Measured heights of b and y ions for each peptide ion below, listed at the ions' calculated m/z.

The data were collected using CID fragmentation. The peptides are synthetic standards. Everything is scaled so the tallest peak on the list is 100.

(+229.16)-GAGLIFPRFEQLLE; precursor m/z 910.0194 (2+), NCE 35
287.192 6% "b1"
358.229 9% "b2"
415.250 22% "b3"
502.287 1% "y4"
521.324 11% "b8²⁺"
528.334 52% "b4"
594.858 4% "b9²⁺"
631.330 1% "y5"
641.418 68% "b5"
659.379 58% "b10²⁺"
723.409 92% "b11²⁺"
731.409 3% "y12²⁺"
778.398 2% "y6"
779.951 94% "b12²⁺"
788.487 78% "b6"
836.493 100% "b13²⁺"
885.540 3% "b7"
934.499 4% "y7"
1031.552 50% "y8"
1041.641 3% "b8"
1178.620 48% "y9"
1188.709 2% "b9"
1291.704 28% "y10"
1317.752 5% "b10"
1404.789 7% "y11"
1445.810 5% "b11"
1461.810 18% "y12"
1532.847 8% "y13"
1558.894 4% "b12"

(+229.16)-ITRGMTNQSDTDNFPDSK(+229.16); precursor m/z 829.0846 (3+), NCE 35
329.216 1% "b4²⁺"
338.197 3% "y4²⁺"
343.254 3% "b1"
376.276 6% "y1"
411.732 4% "y5²⁺"
444.302 1% "b2"
445.260 3% "b6²⁺"
463.308 56% "y2"
502.281 4% "b7²⁺"
566.311 5% "b8²⁺"
576.790 1% "y8²⁺"
578.335 9% "y3"
600.403 3% "b3"
609.827 6% "b9²⁺"
634.304 1% "y9²⁺"
657.424 4% "b4"
667.340 85% "b10²⁺"
675.387 82% "y4"
677.820 5% "y10²⁺"
717.864 5% "b11²⁺"
741.849 1% "y11²⁺"
775.378 100% "b12²⁺"
788.465 5% "b5"
798.871 8% "y12²⁺"
822.456 3% "y5"
832.399 17% "b13²⁺"
889.513 1% "b6"
905.933 73% "b14²⁺"
914.915 1% "y14²⁺"
936.499 26% "y6"
943.425 1% "y15²⁺"
954.460 3% "b15²⁺"
1003.556 16% "b7"
1011.973 46% "b16²⁺"
1051.526 5% "y7"
1055.489 4% "b17²⁺"
1072.000 6% "y17²⁺"
1131.614 3% "b8"
1152.573 17% "y8"
1218.646 1% "b9"
1267.600 1% "y9"
1333.673 3% "b10"
1354.632 1% "y10"
1482.691 1% "y11"
1549.748 1% "b12"
1810.859 1% "b14"

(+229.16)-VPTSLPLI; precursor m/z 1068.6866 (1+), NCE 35
329.239 12% "b1"
342.239 5% "y3"
455.323 1% "y4"
527.339 5% "b3"
614.371 36% "b4"
727.455 100% "b5"
740.455 32% "y7"
824.508 4% "b6"
937.592 22% "b7"

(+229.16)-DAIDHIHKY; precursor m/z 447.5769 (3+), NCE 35
182.081 54% "y1"
310.176 38% "y2"
345.197 22% "b1"
349.193 95% "y5²⁺"
391.206 100% "b5²⁺"
406.706 32% "y6²⁺"
416.234 27% "b2"
498.767 22% "y8²⁺"
516.277 62% "b7²⁺"
529.318 19% "b3"
560.319 22% "y4"
580.325 92% "b8²⁺"
644.345 86% "b4"
697.378 5% "y5"
781.404 11% "b5"
812.405 5% "y6"
894.488 19% "b6"

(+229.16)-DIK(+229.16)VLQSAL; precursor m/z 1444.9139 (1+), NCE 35
458.281 2% "b2"
815.539 67% "b3"
914.608 74% "b4"
987.640 19% "y7"
1027.692 72% "b5"
1100.724 84% "y8"
1155.750 100% "b6"
1242.782 53% "b7"
1313.819 68% "b8"

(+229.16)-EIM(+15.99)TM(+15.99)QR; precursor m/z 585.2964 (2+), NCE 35
359.213 100% "b1"
472.297 100% "b2"
720.380 50% "b4"
811.380 50% "y6"
867.415 100% "b5"
995.474 50% "b6"

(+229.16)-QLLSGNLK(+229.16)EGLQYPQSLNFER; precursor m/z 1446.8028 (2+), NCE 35
471.313 15% "b2"
565.273 15% "y4"
584.397 25% "b3"
641.315 1% "y10²⁺"
671.429 8% "b4"
678.357 3% "y5"
728.450 4% "b5"
765.389 18% "y6"
806.495 1% "b11²⁺"
842.493 24% "b6"
870.525 1% "b12²⁺"
893.448 3% "y7"
952.056 3% "b13²⁺"
955.577 13% "b7"
969.518 1% "y14²⁺"
990.500 100% "y8"
1026.060 4% "y15²⁺"
1108.128 6% "b16²⁺"
1111.592 23% "y17²⁺"
1153.564 38% "y9"
1164.670 6% "b17²⁺"
1221.692 7% "b18²⁺"
1268.192 6% "y20²⁺"
1281.622 15% "y10"
1295.226 3% "b19²⁺"
1312.835 56% "b8"
1359.747 17% "b20²⁺"
1394.706 13% "y11"
1441.878 1% "b9"
1451.728 34% "y12"
1498.899 13% "b10"
1580.770 31% "y13"
1611.983 21% "b11"
1740.042 46% "b12"
1903.105 51% "b13"
1938.028 21% "y14"
2000.158 1% "b14"

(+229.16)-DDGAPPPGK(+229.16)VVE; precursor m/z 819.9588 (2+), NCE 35
345.197 15% "b1"
346.197 1% "y3"
429.268 1% "y6²⁺"
460.224 41% "b2"
477.795 4% "y7²⁺"
517.246 21% "b3"
526.321 7% "y8²⁺"
588.283 68% "b4"
590.350 2% "y10²⁺"
647.364 32% "b9²⁺"
685.335 9% "b5"
696.898 44% "b10²⁺"
703.455 4% "y4"
746.432 62% "b11²⁺"
760.477 4% "y5"
782.388 5% "b6"
857.529 16% "y6"
936.462 2% "b8"
954.582 20% "y7"
1051.635 100% "y8"
1122.672 3% "y9"
1179.693 33% "y10"
1293.720 2% "b9"
1294.720 10% "y11"
1392.789 1% "b10"

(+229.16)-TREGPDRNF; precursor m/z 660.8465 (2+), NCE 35
280.129 2% "y2"
417.691 2% "y7²⁺"
436.230 85% "y3"
443.235 28% "b6²⁺"
487.319 17% "b2"
495.741 11% "y8²⁺"
521.286 39% "b7²⁺"
578.307 48% "b8²⁺"
616.362 70% "b3"
648.310 4% "y5"
673.383 4% "b4"
705.331 35% "y6"
770.436 4% "b5"
834.374 9% "y7"
885.463 100% "b6"

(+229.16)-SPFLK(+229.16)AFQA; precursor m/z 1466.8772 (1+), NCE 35
561.323 4% "b3"
674.407 12% "b4"
793.477 13% "y5"
906.561 7% "y6"
1031.665 83% "b5"
1053.629 2% "y7"
1102.703 69% "b6"
1150.682 97% "y8"
1249.771 73% "b7"
1377.829 100% "b8"